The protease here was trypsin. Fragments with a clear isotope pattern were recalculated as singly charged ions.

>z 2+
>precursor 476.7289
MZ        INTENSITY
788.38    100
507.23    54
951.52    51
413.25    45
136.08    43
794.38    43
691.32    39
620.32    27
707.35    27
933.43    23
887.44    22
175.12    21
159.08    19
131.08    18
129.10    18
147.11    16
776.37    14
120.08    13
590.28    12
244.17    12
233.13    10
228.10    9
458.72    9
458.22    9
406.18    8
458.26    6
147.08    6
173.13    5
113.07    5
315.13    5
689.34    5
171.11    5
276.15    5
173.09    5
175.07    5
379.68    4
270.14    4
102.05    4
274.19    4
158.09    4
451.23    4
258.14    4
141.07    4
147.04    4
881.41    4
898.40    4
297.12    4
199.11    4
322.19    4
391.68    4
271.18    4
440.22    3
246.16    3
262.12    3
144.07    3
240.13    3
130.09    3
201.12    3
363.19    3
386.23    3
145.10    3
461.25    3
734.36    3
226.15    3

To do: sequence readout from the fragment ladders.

The precursor is at m/z 476.7289, its charge is 2+, and its neutral mass is 951.443 Da.

y ladder from the C-terminus, baseline water + proton = 19.018:
y1 175.12: +156.10 = R
y2 246.16: +71.04 = A
y3 406.18: +160.02 = C(+57.02)
y4 507.23: +101.05 = T
y5 620.32: +113.09 = L/I
y6 707.35: +87.03 = S
y7 794.38: +87.03 = S
y8 881.41: +87.03 = S
Intact peptide (MH+) less the final y ion: 71.04 = A

It matches ASSSLTC[+57.0215]AR, which is 951.444 Da by calculation. The mass differences alone cannot distinguish L from I.

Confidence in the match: 99%
Interpreted peaks: {"a(2)": 131.08, "b(2)-H2O": 141.07, "y(1)-NH3": 158.09, "b(2)": 159.08, "y(1)": 175.12, "b(3)-H2O": 228.10, "y(2)": 246.16, "b(4)-H2O": 315.13, "y(3)": 406.18, "y(4)": 507.23, "y(5)": 620.32, "y(6)-H2O": 689.34, "y(6)": 707.35, "y(7)-H2O": 776.37, "y(7)": 794.38, "y(8)": 881.41}